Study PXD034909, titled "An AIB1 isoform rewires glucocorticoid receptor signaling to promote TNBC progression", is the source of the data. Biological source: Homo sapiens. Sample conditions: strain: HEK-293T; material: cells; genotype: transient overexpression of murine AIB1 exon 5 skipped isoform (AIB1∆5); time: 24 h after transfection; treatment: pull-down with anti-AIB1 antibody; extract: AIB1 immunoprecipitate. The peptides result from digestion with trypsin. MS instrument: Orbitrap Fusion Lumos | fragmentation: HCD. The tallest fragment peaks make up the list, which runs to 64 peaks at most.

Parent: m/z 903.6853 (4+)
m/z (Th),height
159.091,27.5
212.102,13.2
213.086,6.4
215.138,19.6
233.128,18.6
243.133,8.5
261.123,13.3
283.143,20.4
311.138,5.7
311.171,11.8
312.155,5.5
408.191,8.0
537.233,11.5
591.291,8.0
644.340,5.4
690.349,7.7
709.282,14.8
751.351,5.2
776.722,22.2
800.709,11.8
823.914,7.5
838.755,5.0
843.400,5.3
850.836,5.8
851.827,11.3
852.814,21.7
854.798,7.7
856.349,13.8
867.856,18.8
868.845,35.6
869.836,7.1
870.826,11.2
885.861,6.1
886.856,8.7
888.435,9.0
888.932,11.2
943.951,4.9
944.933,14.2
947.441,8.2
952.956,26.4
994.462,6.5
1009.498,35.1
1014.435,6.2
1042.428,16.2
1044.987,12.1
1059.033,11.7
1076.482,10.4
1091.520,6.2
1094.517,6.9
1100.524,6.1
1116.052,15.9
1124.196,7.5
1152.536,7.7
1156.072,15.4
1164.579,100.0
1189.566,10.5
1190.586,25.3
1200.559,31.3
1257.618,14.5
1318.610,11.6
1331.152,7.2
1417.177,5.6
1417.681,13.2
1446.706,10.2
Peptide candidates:
1. ELPYFEGDFWPNVLEESIKELEQEEEERK [secure]
Modified residues: none
Calculated mass: 3610.6991 Da
Precursor mass error: +3.6 ppm
Explained intensity: 61%
Backbone bonds with an ion: 17 of 28
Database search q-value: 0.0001
Measured neutral mass: 3610.712 Da
Interpreted peaks: 159.091 immonium W; 212.102 internal PN; 215.138 a2; 233.128 internal PY-CO; 243.133 b2; 261.123 internal PY; 283.143 internal YF-CO; 311.138 internal YF; 311.171 internal PNV; 408.191 internal PYF; 537.233 internal PYFE; 709.282 internal PYFEGD; 776.722 y19+++; 823.914 y13++; 838.755 y20+++; 888.435 y14++; 888.932 y14++ 13C; 943.951 y15-H2O++; 947.441 y7; 952.956 y15++; 1009.498 y16++; 1059.033 y17++; 1076.482 y8; 1091.520 y26+++; 1116.052 y18++; 1156.072 y19-NH3++; 1164.579 y19++; 1189.566 y9; 1257.618 y20++; 1318.610 y10; 1331.152 y21++; 1417.177 y23++; 1417.681 y23++ 13C; 1446.706 y11